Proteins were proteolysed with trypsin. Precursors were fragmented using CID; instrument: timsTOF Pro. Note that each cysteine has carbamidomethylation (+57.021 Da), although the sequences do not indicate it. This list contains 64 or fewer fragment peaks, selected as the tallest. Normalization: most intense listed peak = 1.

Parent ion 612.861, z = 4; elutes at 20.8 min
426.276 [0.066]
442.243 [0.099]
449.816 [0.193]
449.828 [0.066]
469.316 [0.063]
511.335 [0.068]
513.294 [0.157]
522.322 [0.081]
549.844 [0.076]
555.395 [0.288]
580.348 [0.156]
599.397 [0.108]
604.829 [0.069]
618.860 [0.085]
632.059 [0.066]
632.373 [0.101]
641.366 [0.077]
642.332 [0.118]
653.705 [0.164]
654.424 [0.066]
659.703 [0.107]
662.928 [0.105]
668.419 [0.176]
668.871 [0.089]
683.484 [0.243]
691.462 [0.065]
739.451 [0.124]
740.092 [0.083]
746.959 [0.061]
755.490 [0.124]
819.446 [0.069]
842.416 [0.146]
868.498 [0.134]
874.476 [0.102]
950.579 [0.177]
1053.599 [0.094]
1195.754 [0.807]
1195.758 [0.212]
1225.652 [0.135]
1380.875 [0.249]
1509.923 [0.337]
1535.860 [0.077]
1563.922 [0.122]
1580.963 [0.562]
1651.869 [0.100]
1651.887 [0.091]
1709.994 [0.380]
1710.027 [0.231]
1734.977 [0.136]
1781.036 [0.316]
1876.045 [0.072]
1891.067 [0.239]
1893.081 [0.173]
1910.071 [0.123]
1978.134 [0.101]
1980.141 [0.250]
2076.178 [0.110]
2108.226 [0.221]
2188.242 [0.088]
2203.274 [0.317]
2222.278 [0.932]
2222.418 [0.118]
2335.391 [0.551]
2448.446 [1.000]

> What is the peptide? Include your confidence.
* LLNKAQAEAEGKPAESKKPIVVK, probability 99%

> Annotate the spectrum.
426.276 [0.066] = unknown
442.243 [0.099] = int NKAQ
449.816 [0.193] = y8++
449.828 [0.066] = unknown
469.316 [0.063] = b4
511.335 [0.068] = unknown
513.294 [0.157] = unknown
522.322 [0.081] = unknown
549.844 [0.076] = y10++
555.395 [0.288] = y5
580.348 [0.156] = unknown
599.397 [0.108] = unknown
604.829 [0.069] = unknown
618.860 [0.085] = unknown
632.059 [0.066] = unknown
632.373 [0.101] = unknown
641.366 [0.077] = int PAESKK
642.332 [0.118] = unknown
653.705 [0.164] = unknown
654.424 [0.066] = unknown
659.703 [0.107] = unknown
662.928 [0.105] = unknown
668.419 [0.176] = b6
668.871 [0.089] = unknown
683.484 [0.243] = y6
691.462 [0.065] = unknown
739.451 [0.124] = b7
740.092 [0.083] = unknown
746.959 [0.061] = y14-NH3++
755.490 [0.124] = unknown
819.446 [0.069] = b16++
842.416 [0.146] = unknown
868.498 [0.134] = b8
874.476 [0.102] = b17-H2O++
950.579 [0.177] = unknown
1053.599 [0.094] = unknown
1195.754 [0.807] = y11
1195.758 [0.212] = unknown
1225.652 [0.135] = unknown
1380.875 [0.249] = y13
1509.923 [0.337] = y14
1535.860 [0.077] = unknown
1563.922 [0.122] = y15-NH3
1580.963 [0.562] = y15
1651.869 [0.100] = unknown
1651.887 [0.091] = unknown
1709.994 [0.380] = y16
1710.027 [0.231] = unknown
1734.977 [0.136] = unknown
1781.036 [0.316] = y17
1876.045 [0.072] = b18-H2O
1891.067 [0.239] = y18-H2O
1893.081 [0.173] = unknown
1910.071 [0.123] = unknown
1978.134 [0.101] = unknown
1980.141 [0.250] = y19
2076.178 [0.110] = unknown
2108.226 [0.221] = y20
2188.242 [0.088] = unknown
2203.274 [0.317] = b21
2222.278 [0.932] = y21
2222.418 [0.118] = unknown
2335.391 [0.551] = y22
2448.446 [1.000] = p

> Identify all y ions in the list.
y5, y6, y8, y10, y11, y13, y14, y15, y16, y17, y19, y20, y21 and y22.

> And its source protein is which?
Large ribosomal subunit protein eL8y (RPL7AB, Q9LZH9), residues 105 to 127 (other genes whose proteins hold it: 2).